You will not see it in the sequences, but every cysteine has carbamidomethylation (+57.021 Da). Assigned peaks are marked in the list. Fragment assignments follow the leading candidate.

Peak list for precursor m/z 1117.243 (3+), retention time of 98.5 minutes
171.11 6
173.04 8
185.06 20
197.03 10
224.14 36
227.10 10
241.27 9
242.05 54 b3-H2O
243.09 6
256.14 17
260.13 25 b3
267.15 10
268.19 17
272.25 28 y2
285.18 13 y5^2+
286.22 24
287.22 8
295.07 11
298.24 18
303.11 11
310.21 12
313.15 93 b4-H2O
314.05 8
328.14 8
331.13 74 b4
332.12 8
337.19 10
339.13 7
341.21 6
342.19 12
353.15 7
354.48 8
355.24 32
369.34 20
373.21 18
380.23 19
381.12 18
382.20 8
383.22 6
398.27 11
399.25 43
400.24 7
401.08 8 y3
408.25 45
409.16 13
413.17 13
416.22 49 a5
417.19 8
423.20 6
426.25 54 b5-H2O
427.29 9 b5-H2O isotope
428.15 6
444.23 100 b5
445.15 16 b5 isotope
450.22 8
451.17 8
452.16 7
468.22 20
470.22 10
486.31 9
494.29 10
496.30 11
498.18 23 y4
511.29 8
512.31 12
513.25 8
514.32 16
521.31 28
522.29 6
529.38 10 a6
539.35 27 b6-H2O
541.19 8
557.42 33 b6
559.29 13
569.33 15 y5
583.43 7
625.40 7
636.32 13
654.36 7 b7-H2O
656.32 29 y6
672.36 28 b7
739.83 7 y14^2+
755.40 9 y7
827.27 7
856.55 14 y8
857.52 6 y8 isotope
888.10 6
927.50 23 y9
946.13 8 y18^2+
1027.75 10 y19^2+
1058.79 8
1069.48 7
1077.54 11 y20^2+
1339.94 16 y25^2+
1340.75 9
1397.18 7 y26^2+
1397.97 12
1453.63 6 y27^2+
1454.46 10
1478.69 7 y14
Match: ASTALLDPVTVEVYGSHMPLNQVATVSAPEPR - 0.99
Elemental formula: C147H237N39O48S; Share of listed intensity explained: 49%; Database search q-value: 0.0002; Source protein: Ribosome-recycling factor (frr, A0A147I209); Position in protein: 32-63; Measured neutral mass: 3348.707 Da

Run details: Organisms in this study: Rhizobium sp. Leaf68 and Sphingomonas sp. Leaf257. Proteolysis was carried out with trypsin. The fragmentation method was HCD, and the measurements were made on Orbitrap Fusion. Expect fragment mass errors of up to 0.5 m/z.